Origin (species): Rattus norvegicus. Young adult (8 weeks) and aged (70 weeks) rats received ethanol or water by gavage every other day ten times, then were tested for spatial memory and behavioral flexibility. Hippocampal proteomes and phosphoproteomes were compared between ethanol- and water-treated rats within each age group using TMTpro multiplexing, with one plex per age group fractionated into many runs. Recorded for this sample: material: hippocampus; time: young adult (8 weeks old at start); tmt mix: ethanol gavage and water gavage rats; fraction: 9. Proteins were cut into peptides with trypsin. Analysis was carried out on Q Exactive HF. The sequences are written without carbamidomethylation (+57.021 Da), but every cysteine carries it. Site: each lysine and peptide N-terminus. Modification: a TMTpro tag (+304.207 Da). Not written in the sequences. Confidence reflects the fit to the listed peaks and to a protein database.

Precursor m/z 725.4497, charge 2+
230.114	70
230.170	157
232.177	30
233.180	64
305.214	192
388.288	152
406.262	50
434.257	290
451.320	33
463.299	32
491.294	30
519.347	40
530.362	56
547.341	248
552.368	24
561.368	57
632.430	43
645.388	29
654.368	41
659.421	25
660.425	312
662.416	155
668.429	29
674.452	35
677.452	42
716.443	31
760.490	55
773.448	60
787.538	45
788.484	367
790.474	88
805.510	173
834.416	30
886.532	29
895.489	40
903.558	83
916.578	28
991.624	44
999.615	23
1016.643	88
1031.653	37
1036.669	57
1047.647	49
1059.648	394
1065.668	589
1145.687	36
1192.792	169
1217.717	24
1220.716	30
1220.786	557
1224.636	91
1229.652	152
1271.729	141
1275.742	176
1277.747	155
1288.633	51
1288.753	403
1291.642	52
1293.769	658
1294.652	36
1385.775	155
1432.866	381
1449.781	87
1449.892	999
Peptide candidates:
- ELLQKPN (secure, 99%)
Theoretical neutral mass: 1448.8848 Da
Precursor mass error: +0.0 ppm
Matched intensity: 46%
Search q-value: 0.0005
Protein match: Metabotropic glutamate receptor 3 (Grm3, P31422)
Protein positions: 262-268
Taxon: Rattus norvegicus
Precursor neutral mass: 1448.885 Da
Cleavage: one end was not made by the enzyme
Peak annotations:
mz,ion
230.114,y2
305.214,intact tag
406.262,a1
434.257,b1
519.347,a2
547.341,b2
632.430,a3
645.388,y3-NH3
659.421,b6++
660.425,b3
662.416,y3
674.452,LQK internal
716.443,prec-H2O++
760.490,a4
773.448,y4-NH3
787.538,LLQK internal
788.484,b4
790.474,y4
886.532,y5-NH3
903.558,y5
999.615,y6-NH3
1016.643,y6
1192.792,a5
1220.786,b5
1449.892,prec